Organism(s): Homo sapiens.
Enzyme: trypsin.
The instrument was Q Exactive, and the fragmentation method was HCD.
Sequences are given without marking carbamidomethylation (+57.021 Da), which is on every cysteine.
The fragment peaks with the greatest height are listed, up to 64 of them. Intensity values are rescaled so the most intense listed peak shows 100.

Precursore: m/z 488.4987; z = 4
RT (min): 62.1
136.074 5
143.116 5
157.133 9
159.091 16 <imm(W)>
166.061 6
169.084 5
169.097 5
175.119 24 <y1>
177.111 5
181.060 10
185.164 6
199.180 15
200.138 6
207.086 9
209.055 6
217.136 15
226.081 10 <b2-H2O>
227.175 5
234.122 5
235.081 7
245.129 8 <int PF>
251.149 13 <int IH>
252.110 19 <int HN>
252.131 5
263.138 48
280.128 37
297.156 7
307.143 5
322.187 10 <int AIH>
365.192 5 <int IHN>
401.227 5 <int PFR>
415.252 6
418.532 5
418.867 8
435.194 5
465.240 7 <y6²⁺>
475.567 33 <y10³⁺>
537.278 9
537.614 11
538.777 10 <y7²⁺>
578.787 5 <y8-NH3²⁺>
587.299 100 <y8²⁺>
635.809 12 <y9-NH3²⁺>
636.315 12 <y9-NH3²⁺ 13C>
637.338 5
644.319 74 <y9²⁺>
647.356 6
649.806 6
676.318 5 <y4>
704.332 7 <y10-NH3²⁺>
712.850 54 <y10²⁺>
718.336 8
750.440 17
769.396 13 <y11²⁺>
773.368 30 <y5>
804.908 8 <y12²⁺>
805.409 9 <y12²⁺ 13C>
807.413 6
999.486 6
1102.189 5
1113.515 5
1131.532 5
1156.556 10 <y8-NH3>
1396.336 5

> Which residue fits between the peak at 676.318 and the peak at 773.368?
The residue mass of proline (P) is 97.053, which matches the gap of 97.050.

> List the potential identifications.
ENVAIHNPFRPWWER (prob. 99%)

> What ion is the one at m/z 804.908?
m/z 804.908 represents y12²⁺, namely the last 12 residues (AIHNPFRPWWER), charge 2+.

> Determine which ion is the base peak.
m/z 587.299 = y8²⁺; the last 8 residues (PFRPWWER), charge 2+.

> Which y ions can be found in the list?
y1, y4, y5, y6, y7, y8, y9, y10, y11 and y12.